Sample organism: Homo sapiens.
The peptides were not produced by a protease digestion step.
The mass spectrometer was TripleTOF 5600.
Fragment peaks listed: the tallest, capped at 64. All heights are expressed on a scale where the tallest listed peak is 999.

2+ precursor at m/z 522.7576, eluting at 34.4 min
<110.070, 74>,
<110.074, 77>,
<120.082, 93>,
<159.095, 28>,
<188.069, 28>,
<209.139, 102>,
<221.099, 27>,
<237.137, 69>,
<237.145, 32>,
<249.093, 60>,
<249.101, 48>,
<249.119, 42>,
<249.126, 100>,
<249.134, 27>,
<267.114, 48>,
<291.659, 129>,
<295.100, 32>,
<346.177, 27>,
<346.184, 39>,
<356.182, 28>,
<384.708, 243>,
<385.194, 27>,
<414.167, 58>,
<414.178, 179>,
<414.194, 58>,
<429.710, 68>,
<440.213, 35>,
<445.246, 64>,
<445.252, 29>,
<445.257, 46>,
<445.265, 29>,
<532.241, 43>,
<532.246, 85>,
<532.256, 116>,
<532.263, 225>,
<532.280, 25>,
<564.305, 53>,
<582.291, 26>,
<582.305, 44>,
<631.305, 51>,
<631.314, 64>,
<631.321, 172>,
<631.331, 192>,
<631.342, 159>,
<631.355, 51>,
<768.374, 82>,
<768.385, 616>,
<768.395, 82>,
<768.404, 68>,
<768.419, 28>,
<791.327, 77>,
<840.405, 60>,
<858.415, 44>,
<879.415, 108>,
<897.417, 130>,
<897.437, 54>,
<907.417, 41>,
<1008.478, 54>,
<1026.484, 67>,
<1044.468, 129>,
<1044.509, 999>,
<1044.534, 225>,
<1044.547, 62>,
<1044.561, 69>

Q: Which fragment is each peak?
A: 768.385 y(6), 532.263 y(4), 631.331 y(5), 414.178 b(3), 879.415 y(7)-H2O, 249.126 a(2), 120.082 F immonium, 110.070 H immonium, 840.405 b(7), 897.437 y(7), 440.213 y(7)-H2O^2

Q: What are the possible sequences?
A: FEHVNGRW
How sure: very strong, 99%